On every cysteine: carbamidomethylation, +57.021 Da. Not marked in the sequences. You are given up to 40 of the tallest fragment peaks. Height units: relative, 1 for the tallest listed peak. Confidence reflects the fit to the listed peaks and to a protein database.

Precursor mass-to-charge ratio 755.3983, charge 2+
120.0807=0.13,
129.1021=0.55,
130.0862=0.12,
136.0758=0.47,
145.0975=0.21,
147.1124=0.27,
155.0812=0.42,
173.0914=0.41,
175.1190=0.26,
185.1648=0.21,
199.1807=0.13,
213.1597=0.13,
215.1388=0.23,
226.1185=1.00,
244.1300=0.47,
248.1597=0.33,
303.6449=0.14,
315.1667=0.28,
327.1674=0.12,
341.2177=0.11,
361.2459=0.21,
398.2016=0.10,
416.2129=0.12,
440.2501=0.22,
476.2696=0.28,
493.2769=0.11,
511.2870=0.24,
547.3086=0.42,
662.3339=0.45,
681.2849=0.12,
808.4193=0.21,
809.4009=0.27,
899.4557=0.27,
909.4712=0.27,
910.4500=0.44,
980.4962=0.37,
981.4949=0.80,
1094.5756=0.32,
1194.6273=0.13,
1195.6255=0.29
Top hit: ATAATLATFN(deam)ADLTK (99%)
Chemical formula: C66H108N16O24; Mass error: +6.5 ppm; Matched intensity: 72%; Cleavages seen: 13 of 14; Measured neutral mass: 1508.782 Da; Residues the ladder does not order: A1-T2
Annotation: 147.1124 y1 +K; 248.1597 y2 +T; 361.2459 y3 +L; 476.2696 y4 +D; 547.3086 y5 +A; 662.3339 y6 +N(deam); 809.4009 y7 +F; 910.4500 y8 +T; 981.4949 y9 +A; 1094.5756 y10 +L; 1195.6255 y11 +T; 173.0914 b2 +AT; 244.1300 b3 +A; 315.1667 b4 +A; 416.2129 b5 +T; 129.1021 y1-H2O; 130.0862 y1-NH3; 155.0812 b2-H2O; 226.1185 b3-H2O; 398.2016 b5-H2O; 511.2870 b6-H2O; 145.0975 a2; 215.1388 int(TL); 120.0807 imm. F

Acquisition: The sample was obtained from Streptococcus mutans serotype C. Digest: trypsin. For these measurements the instrument was Q Exactive HF.